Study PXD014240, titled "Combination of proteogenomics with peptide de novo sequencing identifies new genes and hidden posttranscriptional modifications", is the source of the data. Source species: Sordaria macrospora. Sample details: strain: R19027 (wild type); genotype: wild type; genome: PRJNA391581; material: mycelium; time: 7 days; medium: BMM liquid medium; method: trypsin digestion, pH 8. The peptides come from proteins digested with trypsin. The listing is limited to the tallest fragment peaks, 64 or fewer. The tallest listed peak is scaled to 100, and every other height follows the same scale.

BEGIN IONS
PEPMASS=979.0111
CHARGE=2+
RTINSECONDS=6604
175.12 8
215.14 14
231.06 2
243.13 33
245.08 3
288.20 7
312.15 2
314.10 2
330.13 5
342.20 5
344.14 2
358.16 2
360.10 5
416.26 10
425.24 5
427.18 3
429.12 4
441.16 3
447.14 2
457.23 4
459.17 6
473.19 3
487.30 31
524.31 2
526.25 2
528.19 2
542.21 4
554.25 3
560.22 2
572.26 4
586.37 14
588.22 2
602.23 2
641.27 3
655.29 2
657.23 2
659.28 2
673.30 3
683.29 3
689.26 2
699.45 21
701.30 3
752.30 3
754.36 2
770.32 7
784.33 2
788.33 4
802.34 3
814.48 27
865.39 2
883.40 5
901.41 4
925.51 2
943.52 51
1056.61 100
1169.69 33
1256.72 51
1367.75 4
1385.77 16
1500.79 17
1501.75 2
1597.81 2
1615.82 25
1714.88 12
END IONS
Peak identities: y1 175.12 | a2 215.14 | DD internal 231.06 | b2 243.13 | DE internal 245.08 | y2 288.20 | VDD internal 330.13 | b3 342.20 | EVD internal 344.14 | LED internal 358.16 | DDE internal 360.10 | y3 416.26 | DDES internal 447.14 | b4 457.23 | EVDD internal 459.17 | y4 487.30 | b5-H2O 554.25 | b5 572.26 | y5 586.37 | a6 673.30 | b6-H2O 683.29 | y6 699.45 | b6 701.30 | b7-H2O 770.32 | b7 788.33 | y7 814.48 | b8-H2O 883.40 | b8 901.41 | y8-H2O 925.51 | y8 943.52 | y9 1056.61 | y10 1169.69 | y11 1256.72 | y12-H2O 1367.75 | y12 1385.77 | y13 1500.79 | y14-H2O 1597.81 | y14 1615.82 | y15 1714.88
Proposed sequence: LEVDDESILEDLVAQIR
Assignment confidence: almost certain, 99%
Close rivals: none found
PTMs: none
Monoisotopic mass: 1956.0052 Da
Precursor error: +1.3 ppm
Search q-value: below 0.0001
Species: Sordaria macrospora
Observed mass: 1956.008 Da
Residues the ladder does not order: L1-E2